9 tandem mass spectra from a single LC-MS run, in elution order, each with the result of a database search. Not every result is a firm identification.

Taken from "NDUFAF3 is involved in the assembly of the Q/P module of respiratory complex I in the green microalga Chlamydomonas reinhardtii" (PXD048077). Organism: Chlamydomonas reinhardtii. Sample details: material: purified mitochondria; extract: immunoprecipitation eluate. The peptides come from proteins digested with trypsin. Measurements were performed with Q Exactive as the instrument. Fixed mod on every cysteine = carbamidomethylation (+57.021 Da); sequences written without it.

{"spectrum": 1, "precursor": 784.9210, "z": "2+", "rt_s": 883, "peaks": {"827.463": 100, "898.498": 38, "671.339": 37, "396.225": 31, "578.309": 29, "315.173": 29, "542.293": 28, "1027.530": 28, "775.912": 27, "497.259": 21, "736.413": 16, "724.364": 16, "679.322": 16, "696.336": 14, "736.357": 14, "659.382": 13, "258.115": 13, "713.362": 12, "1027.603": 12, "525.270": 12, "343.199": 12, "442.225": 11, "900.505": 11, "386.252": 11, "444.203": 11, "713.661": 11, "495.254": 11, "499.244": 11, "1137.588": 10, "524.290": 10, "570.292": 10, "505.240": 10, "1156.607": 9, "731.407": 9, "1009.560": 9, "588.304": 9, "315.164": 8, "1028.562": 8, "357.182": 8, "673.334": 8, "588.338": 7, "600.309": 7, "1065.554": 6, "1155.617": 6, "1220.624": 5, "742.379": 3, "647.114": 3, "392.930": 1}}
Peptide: ATAAVQEAPAATTAPAK [highly likely]
Intensity explained: 56%
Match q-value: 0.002
Source protein: glutamate--tRNA ligase (CHLRE_07g313700v5, A0A2K3DII9)
Protein's organism: Chlamydomonas reinhardtii
Observed mass: 1567.827 Da
Labelled peaks: 588.338 -> y6; 659.382 -> y7 +A; 827.463 -> y9 +PA; 898.498 -> y10 +A; 1027.530 -> y11 +E; 1155.617 -> y12 +Q; 578.309 -> y12++; 315.164 -> b4; 542.293 -> b6 +VQ; 671.339 -> b7 +E; 742.379 -> b8 +A; 1137.588 -> y12-H2O; 396.225 -> b5-H2O; 524.290 -> b6-H2O; 525.270 -> b6-NH3; 724.364 -> b8-H2O; 775.912 -> p-H2O++; 343.199 -> internal TAAV

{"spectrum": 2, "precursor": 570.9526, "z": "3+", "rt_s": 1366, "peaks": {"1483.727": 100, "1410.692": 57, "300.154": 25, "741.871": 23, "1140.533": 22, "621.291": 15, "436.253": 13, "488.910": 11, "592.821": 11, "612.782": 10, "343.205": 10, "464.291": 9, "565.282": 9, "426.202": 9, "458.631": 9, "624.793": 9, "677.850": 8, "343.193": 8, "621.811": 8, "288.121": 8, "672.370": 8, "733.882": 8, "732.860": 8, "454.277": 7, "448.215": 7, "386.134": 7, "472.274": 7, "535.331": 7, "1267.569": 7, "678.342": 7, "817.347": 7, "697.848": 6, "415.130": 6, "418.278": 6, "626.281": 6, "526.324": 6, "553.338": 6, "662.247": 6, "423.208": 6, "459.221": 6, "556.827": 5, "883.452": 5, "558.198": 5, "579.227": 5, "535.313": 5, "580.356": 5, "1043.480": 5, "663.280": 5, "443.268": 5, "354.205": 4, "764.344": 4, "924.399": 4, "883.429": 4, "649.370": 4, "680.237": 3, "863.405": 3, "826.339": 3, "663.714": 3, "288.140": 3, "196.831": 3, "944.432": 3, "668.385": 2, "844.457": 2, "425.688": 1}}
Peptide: DIAGLTPCSESKAYAK [almost certain]
Intensity explained: 24%
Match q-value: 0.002
Source protein: Photosystem I reaction center subunit III, chloroplastic (PSAF, P12356)
Protein's organism: Chlamydomonas reinhardtii
Observed mass: 1709.836 Da
Labelled peaks: 580.356 -> y5; 883.452 -> y8 +SES; 1043.480 -> y9 +C; 1140.533 -> y10 +P; 621.291 -> y11++ +T; 677.850 -> y12++ +L; 741.871 -> y14++ +AG; 300.154 -> b3 +DIA; 649.370 -> y6-H2O; 612.782 -> y11-NH3++; 697.848 -> y13-NH3++; 732.860 -> y14-H2O++; 565.282 -> p-NH3+++

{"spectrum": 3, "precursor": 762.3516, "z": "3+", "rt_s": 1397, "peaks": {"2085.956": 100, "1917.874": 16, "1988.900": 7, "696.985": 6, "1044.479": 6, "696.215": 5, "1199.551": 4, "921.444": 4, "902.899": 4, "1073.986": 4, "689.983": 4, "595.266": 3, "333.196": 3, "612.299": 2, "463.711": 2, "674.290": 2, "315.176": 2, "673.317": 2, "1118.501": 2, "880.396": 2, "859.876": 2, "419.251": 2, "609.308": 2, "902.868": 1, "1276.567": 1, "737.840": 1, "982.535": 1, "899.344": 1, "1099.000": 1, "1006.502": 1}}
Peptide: AQPALSNEEEYSRFSQDASR [highly likely]
Intensity explained: 71%
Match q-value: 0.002
Source protein: Serine hydroxymethyltransferase (shmt, Q8W4V3)
Protein's organism: Chlamydomonas reinhardtii
Observed mass: 2284.033 Da
Labelled peaks: 673.317 -> y11++; 737.840 -> y12++ +E; 902.899 -> y15++ +SNE; 1917.874 -> y16 +L; 1988.900 -> y17 +A; 2085.956 -> y18 +P; 315.176 -> y3-H2O; 1199.551 -> y10-NH3; 1099.000 -> y19-NH3++

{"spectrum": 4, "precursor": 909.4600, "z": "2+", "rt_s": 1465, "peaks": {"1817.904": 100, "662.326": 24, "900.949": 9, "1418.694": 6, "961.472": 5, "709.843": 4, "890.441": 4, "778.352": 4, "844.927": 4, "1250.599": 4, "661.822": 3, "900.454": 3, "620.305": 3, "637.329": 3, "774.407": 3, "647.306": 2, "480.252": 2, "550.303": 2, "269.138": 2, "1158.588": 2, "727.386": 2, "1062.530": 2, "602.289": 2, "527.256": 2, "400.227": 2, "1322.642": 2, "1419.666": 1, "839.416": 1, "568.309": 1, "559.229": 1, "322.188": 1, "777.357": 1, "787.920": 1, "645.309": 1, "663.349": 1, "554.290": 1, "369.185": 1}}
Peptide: EAAKPASTTALDPNEFR [almost certain]
Intensity explained: 85%
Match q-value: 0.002
Source protein: FAD-binding FR-type domain-containing protein (CHLRE_11g481126v5, A0A2K3D8R9)
Protein's organism: Chlamydomonas reinhardtii
Observed mass: 1816.905 Da
Labelled peaks: 322.188 -> y2 +FR; 662.326 -> y5 +PNE; 777.357 -> y6 +D; 890.441 -> y7 +L; 961.472 -> y8 +A; 1062.530 -> y9 +T; 1250.599 -> y11 +ST; 1418.694 -> y13 +PA; 709.843 -> y13++; 844.927 -> y16++ +AAK; 400.227 -> b4; 568.309 -> b6 +PA; 645.309 -> y5-NH3; 480.252 -> b5-NH3; 550.303 -> b6-H2O; 637.329 -> b7-H2O; 839.416 -> b9-H2O; 900.454 -> p-H2O++; 900.949 -> p-NH3++; 1817.904 -> p

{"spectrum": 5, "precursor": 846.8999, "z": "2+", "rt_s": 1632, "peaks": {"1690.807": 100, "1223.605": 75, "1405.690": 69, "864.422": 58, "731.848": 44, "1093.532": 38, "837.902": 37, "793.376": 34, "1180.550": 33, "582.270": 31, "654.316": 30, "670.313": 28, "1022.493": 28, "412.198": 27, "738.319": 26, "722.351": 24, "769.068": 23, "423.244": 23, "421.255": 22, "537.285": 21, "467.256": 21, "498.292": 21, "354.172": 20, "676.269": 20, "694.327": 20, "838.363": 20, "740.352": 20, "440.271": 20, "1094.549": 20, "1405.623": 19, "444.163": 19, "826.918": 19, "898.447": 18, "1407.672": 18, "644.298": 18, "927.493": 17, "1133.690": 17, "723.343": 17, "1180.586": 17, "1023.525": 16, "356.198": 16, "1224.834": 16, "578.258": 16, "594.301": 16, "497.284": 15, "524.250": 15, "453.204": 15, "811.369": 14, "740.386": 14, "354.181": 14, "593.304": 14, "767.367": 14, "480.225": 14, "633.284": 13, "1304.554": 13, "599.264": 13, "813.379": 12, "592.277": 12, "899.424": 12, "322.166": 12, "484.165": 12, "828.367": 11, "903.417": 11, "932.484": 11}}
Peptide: SAAGPAGSAGTAAEGVFDR with an M+1 precursor [almost certain]
Intensity explained: 34%
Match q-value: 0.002
Source protein: SAM-dependent MTase RsmB/NOP-type domain-containing protein (CHLRE_10g433650v5, A0A2K3DA13)
Protein's organism: Chlamydomonas reinhardtii
Observed mass: 1691.785 Da (M+1 peak)
Labelled peaks: 593.304 -> y5; 722.351 -> y6 +E; 793.376 -> y7 +A; 864.422 -> y8 +A; 1022.493 -> y10 +GT; 1093.532 -> y11 +A; 1180.550 -> y12 +S; 1405.690 -> y15 +PAG; 731.848 -> y16++ +G; 767.367 -> y17++ +A; 670.313 -> b9; 899.424 -> b12 +GTA; 582.270 -> y12-NH3++; 694.327 -> y15-H2O++; 723.343 -> y16-NH3++; 837.902 -> p-NH3++

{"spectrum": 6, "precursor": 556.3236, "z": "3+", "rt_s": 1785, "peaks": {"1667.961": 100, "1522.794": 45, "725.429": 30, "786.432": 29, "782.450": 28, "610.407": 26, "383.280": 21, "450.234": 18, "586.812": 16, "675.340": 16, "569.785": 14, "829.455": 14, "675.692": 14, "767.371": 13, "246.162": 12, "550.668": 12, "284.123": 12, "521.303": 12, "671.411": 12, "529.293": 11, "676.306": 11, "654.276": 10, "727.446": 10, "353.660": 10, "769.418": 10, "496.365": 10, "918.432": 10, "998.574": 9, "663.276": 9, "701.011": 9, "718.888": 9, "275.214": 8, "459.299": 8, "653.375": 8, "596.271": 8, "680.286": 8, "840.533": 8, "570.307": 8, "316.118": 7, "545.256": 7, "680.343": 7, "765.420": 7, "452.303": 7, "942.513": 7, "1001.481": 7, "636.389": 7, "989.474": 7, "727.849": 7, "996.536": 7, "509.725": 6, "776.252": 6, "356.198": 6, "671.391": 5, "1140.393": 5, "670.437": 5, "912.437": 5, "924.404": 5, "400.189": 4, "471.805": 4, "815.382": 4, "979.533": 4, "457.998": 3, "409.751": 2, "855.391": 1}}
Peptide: RLLLNN[+0.9840]GVDPADLKK [almost certain]
Intensity explained: 27%
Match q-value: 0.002
Source protein: Pyruvate dehydrogenase E1 component subunit alpha (CHLRE_07g337650v5, A0A2K3DKC3)
Protein's organism: Chlamydomonas reinhardtii
Observed mass: 1665.949 Da
Labelled peaks: 671.411 -> y6; 786.432 -> y7 +D; 942.513 -> y9 +GV; 383.280 -> b3 +RLL; 496.365 -> b4 +L; 610.407 -> b5 +N; 725.429 -> b6 +N[+0.9840]; 782.450 -> b7 +G; 996.536 -> b9 +VD; 769.418 -> y7-NH3; 765.420 -> b7-NH3; 979.533 -> b9-NH3; 284.123 -> internal DPA

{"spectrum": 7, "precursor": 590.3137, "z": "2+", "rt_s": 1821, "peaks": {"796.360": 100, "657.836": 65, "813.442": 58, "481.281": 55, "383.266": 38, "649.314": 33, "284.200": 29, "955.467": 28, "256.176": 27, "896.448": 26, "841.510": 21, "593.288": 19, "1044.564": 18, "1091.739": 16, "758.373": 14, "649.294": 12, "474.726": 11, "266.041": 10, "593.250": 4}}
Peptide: VLAVFGSGTDGR with an M+1 precursor [more likely than not]
Observed mass: 1178.613 Da (M+1 peak)
Labelled peaks: 649.294 -> y7; 796.360 -> y8 +F; 284.200 -> b3 +VLA; 383.266 -> b4 +V; 474.726 -> y10-H2O++

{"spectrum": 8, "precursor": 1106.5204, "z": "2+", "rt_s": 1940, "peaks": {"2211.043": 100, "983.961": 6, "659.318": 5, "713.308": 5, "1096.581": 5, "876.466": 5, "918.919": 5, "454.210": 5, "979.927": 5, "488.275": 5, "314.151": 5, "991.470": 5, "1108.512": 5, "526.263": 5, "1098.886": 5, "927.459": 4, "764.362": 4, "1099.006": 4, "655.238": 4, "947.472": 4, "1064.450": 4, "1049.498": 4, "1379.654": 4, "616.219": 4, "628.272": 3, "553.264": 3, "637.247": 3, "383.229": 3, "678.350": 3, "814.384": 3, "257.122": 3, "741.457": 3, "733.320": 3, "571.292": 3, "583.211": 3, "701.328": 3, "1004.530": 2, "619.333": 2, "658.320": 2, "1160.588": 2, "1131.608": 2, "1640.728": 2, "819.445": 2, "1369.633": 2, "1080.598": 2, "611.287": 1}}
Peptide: TGAGAGGVSSSGSGSSGAGSIMELAR with an M+1 precursor [highly likely]
Intensity explained: 61%
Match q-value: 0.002
Source protein: GTPase Der (CHLRE_03g172250v5, A0A2K3DX45)
Protein's organism: Chlamydomonas reinhardtii
Observed mass: 2211.026 Da (M+1 peak)
Labelled peaks: 488.275 -> y4; 619.333 -> y5 +M; 819.445 -> y7 +SI; 876.466 -> y8 +G; 1004.530 -> y10 +GA; 1379.654 -> y15; 1640.728 -> y18 +SSS; 927.459 -> y21++ +GGV; 991.470 -> y23++ +GA; 571.292 -> b8; 658.320 -> b9 +S; 1160.588 -> y12-H2O; 918.919 -> y21-NH3++; 454.210 -> b7-H2O; 553.264 -> b8-H2O; 814.384 -> b11-H2O; 2211.043 -> p; 659.318 -> b9 13C

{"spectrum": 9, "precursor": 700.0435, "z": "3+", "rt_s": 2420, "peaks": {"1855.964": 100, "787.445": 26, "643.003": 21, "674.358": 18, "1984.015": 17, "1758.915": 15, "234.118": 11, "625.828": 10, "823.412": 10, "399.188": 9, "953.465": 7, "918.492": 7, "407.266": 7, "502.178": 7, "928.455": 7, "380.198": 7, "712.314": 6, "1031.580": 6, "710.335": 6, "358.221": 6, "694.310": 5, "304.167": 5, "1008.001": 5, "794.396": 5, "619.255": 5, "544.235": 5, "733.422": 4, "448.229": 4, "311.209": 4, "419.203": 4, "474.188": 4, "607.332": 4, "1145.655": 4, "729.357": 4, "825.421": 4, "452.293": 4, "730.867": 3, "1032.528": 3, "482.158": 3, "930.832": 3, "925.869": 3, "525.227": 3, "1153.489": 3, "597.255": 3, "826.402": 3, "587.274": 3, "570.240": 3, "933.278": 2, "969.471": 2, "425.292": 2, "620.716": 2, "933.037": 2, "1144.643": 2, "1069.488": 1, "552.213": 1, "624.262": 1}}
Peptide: IGAPLGEDEAILMIQKNER with an M+1 precursor [almost certain]
Intensity explained: 57%
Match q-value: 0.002
Observed mass: 2097.109 Da (M+1 peak)
Labelled peaks: 304.167 -> y2 +ER; 674.358 -> y5 +QKN; 787.445 -> y6 +I; 918.492 -> y7 +M; 1031.580 -> y8 +L; 1144.643 -> y9 +I; 823.412 -> y14++; 1758.915 -> y15 +L; 1855.964 -> y16 +P; 643.003 -> y17+++ +A; 1984.015 -> y18 +G; 452.293 -> b5; 953.465 -> b10; 1145.655 -> y9 13C